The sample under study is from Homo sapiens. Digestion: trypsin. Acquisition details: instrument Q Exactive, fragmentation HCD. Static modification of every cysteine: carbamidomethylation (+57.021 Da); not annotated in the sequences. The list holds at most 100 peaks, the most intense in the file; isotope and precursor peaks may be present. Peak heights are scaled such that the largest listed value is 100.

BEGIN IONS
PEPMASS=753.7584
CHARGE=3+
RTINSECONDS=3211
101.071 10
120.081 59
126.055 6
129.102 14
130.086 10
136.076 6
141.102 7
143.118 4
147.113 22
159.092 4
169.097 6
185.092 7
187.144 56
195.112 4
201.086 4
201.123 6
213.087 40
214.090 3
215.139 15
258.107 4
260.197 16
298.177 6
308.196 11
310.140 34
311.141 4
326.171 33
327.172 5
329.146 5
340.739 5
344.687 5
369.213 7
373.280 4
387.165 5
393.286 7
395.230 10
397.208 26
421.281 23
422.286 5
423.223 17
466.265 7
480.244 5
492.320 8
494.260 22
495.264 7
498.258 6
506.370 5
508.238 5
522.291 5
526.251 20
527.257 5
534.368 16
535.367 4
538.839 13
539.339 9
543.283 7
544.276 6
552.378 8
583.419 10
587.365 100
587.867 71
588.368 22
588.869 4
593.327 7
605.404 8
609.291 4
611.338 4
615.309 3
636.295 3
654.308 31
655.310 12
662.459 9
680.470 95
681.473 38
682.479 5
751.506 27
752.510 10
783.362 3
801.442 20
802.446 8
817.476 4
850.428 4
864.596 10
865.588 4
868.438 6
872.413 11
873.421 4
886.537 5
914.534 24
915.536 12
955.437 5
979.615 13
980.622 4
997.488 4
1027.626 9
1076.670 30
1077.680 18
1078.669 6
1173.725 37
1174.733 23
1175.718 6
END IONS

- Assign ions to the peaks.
  147.113 = y1 +K | 260.197 = y2 +I | 373.280 = y3 +L | 187.144 = y3 2+ | 583.419 = y5 +PL | 680.470 = y6 +P | 340.739 = y6 2+ | 751.506 = y7 +A | 864.596 = y8 +I | 979.615 = y9 +D | 1076.670 = y10 +P | 538.839 = y10 2+ | 1173.725 = y11 +P | 587.365 = y11 2+ | 215.139 = b2 +TL | 611.338 = b6 | 868.438 = b8 +EQ | 129.102 = y1-H2O | 130.086 = y1-NH3 | 522.291 = b5-H2O | 593.327 = b6-H2O | 850.428 = b8-H2O | 141.102 = int(AP-CO) | 169.097 = int(AP) | 185.092 = int(PD-CO) | 195.112 = int(PP) | 201.086 = int(AE) | 213.087 = int(PD) | 258.107 = int(EQ) | 308.196 = int(PPL) | 310.140 = int(PPD) | 326.171 = int(LPD) | 329.146 = int(AEQ) | 397.208 = int(PDLA) | 421.281 = int(PPLL) | 423.223 = int(PPDI) | 494.260 = int(PPDIA) | 526.251 = int(PDLAE) | 534.368 = int(PPLLI) | 654.308 = int(PDLAEQ) | 101.071 = immonium Q | 120.081 = immonium F | 214.090 = int(PD) 13C | 311.141 = int(PPD) 13C | 327.172 = int(LPD) 13C | 422.286 = int(PPLL) 13C | 495.264 = int(PPDIA) 13C | 527.257 = int(PDLAE) 13C | 535.367 = int(PPLLI) 13C | 539.339 = y10 2+ 13C | 587.867 = y11 2+ 13C | 588.368 = y11 2+ 13C2 | 588.869 = y11 2+ 13C3 | 655.310 = int(PDLAEQ) 13C | 681.473 = y6 13C | 682.479 = y6 13C2 | 752.510 = y7 13C | 980.622 = y9 13C | 1077.680 = y10 13C | 1174.733 = y11 13C

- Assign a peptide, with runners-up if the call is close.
  * TLPDLAEQFAPPDIAPPLLIK: near certain